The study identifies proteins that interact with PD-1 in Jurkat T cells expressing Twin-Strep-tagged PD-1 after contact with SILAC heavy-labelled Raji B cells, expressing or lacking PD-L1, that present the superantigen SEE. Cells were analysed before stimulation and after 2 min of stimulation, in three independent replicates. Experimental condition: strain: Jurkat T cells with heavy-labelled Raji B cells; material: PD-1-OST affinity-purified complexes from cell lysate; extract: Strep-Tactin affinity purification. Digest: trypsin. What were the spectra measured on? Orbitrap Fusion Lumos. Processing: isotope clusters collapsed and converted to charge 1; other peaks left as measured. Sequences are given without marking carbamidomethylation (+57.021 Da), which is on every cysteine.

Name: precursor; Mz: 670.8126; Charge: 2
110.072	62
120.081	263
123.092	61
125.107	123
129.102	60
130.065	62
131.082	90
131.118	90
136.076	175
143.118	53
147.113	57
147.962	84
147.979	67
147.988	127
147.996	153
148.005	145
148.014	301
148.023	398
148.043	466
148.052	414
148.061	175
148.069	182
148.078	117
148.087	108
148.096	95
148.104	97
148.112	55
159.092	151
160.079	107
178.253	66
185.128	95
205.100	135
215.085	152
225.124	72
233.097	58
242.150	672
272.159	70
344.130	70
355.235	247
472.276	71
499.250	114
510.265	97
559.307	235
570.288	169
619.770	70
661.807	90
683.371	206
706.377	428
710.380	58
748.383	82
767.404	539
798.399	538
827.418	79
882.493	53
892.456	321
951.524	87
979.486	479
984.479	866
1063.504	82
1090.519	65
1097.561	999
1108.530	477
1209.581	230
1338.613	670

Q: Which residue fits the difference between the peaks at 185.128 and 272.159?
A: The interval measures 87.031 and matches serine (S), residue mass 87.032.

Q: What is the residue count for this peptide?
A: 11 residues in total.

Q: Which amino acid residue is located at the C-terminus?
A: That is arginine (R).

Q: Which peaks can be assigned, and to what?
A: y_1 at 185.128; y_2 at 272.159; y_4 at 472.276; y_5 at 559.307; y_6 at 706.377; y_7 at 892.456; y_8 at 979.486; y_9 at 1108.530; y_10 at 1209.581; b_2 at 233.097; y_9-H2O at 1090.519; b_2-H2O at 215.085; b_3-H2O at 344.130; a_2 at 205.100; parent-H2O++ at 661.807; immonium F at 120.081; immonium W at 159.092

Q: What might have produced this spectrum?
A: MTESWFSSLSR(+10.01) (confidence 99%)